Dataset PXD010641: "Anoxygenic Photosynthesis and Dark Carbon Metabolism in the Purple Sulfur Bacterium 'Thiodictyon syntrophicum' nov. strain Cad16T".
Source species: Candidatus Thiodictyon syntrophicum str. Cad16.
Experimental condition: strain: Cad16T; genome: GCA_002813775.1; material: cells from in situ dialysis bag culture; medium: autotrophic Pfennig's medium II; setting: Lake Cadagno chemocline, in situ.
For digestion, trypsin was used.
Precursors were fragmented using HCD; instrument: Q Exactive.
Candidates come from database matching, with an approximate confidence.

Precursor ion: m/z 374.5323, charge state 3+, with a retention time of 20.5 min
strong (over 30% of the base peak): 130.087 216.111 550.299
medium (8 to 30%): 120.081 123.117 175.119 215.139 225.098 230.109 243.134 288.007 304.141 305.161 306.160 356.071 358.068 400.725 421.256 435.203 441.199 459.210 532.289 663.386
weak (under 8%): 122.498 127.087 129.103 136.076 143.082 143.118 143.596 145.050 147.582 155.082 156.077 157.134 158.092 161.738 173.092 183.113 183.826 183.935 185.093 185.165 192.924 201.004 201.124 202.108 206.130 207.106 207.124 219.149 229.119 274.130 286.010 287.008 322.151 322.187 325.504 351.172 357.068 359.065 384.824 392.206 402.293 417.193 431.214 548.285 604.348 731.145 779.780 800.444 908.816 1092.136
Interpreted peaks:
- imm(F), 120.08
- y1-17, 158.09
- y1, 175.12
- SP internal, 185.09
- EV-28 internal, 201.12
- LE-28 internal, 215.14
- b2, 225.10
- EV internal, 229.12
- b4(2+), 230.11
- LE internal, 243.13
- b3-18, 304.14
- y2-17, 305.16
- b3, 322.15
- y2, 322.19
- b6(2+), 351.17
- y6(2+), 400.73
- y3, 421.26
- a4, 431.21
- b4-18, 441.20
- b4, 459.21
- y4-18, 532.29
- y4, 550.30
- y5, 663.39
- y6, 800.44
ID: HSPHLEVFR
Confidence: 99%
Chemical formula: C51H76N16O13
Calculated mass: 1120.5778 Da
Precursor error: -2.4 ppm
Bond coverage: 7 of 8
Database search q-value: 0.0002
Protein: Chaperone protein HtpG (htpG, A0A2K8U5H4)
Species: Candidatus Thiodictyon
Measured neutral mass: 1120.575 Da